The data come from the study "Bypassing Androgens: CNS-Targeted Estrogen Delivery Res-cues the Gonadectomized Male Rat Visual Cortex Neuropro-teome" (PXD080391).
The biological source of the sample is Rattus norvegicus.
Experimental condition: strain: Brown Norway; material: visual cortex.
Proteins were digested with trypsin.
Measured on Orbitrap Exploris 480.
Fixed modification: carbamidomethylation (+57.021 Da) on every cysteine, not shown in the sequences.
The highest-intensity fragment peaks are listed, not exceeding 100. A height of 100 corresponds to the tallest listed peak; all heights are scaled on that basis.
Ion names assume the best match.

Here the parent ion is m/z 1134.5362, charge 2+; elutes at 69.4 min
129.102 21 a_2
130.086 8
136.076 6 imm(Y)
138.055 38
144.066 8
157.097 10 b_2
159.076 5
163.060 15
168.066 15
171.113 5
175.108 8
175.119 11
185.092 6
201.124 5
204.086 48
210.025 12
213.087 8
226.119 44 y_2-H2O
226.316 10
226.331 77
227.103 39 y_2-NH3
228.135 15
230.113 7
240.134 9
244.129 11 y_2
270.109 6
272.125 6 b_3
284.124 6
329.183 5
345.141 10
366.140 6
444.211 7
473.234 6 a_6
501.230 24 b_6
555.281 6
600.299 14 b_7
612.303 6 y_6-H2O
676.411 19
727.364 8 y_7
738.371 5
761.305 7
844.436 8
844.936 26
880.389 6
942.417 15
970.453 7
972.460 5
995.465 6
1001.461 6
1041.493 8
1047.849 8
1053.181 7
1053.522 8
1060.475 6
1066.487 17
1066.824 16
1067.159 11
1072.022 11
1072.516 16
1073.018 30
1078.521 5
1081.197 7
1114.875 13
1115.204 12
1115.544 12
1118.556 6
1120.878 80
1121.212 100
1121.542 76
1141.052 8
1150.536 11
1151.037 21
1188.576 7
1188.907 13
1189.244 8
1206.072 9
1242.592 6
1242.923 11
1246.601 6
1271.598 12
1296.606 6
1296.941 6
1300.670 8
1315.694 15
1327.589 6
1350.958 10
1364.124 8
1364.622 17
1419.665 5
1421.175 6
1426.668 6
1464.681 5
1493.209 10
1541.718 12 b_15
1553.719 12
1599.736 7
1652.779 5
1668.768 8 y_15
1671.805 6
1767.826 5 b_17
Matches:
1) GVN[Deamidated]TGAVGSYIYDKDPEGTVQP (highly likely)
Chemical formula: C99H150N24O37
Monoisotopic mass: 2267.0594 Da
Error: -0.7 ppm
Matched intensity: 16%
Bonds covered: 7 of 21
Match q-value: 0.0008
Observed mass: 2267.058 Da
Order taken from the database: G1-V2, T4-A6, G8-D15, P16-E17, G18-V20, Q21-P22